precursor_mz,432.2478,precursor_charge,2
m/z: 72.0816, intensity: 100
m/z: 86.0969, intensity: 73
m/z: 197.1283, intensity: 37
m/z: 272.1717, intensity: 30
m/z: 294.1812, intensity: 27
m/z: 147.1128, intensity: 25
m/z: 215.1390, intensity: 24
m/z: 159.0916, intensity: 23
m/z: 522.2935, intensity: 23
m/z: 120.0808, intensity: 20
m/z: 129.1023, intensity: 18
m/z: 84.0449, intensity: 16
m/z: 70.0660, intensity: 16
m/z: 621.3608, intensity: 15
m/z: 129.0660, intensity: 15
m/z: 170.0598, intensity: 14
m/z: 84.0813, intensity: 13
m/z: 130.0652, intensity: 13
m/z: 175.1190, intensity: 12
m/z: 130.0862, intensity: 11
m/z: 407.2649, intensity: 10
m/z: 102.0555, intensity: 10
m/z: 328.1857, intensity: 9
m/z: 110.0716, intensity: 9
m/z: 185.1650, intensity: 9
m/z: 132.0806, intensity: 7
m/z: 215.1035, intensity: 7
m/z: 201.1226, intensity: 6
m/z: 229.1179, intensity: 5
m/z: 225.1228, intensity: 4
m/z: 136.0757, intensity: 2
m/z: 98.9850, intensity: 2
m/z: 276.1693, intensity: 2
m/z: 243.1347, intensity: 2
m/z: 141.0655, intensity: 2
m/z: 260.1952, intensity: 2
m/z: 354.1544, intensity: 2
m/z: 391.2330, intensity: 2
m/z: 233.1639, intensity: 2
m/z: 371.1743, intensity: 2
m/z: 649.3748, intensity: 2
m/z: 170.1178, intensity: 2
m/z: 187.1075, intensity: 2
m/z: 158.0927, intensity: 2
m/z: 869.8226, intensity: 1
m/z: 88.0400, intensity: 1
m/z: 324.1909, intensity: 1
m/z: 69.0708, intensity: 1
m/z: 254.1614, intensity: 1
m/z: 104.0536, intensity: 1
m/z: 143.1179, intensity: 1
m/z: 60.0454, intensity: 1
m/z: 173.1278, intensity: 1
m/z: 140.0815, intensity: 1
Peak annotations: 147.1128 is y1 +K | 294.1812 is y2 +F | 407.2649 is y3 +L | 522.2935 is y4 +D | 621.3608 is y5 +V | 243.1347 is b2 +EI | 129.1023 is y1-H2O | 130.0862 is y1-NH3 | 276.1693 is y2-H2O | 225.1228 is b2-H2O | 324.1909 is b3-H2O | 102.0555 is a1 | 215.1390 is a2 | 187.1075 is int(VD-CO) | 201.1226 is int(DL-CO) | 215.1035 is int(VD) | 229.1179 is int(DL) | 328.1857 is int(IVD) | 72.0816 is imm. V | 84.0449 is imm. E-H2O | 84.0813 is imm. K-NH3 | 86.0969 is imm. L/I | 88.0400 is imm. D | 120.0808 is imm. F
Rank 1: EIVDLFK, 0.98
Formula: C41H66N8O12
Precursor error: +1.2 ppm
Matched intensity: 66%
Bonds covered: 5 of 6
Residues whose order the peaks leave open: E1-I2

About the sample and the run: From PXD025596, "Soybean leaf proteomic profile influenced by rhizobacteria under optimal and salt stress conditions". The specimen is from Glycine max. Conditions of this sample: material: leaf; setting: growth chamber, vermiculite; time: 28 days after planting. Digestion: trypsin. Recorded on Q Exactive HF.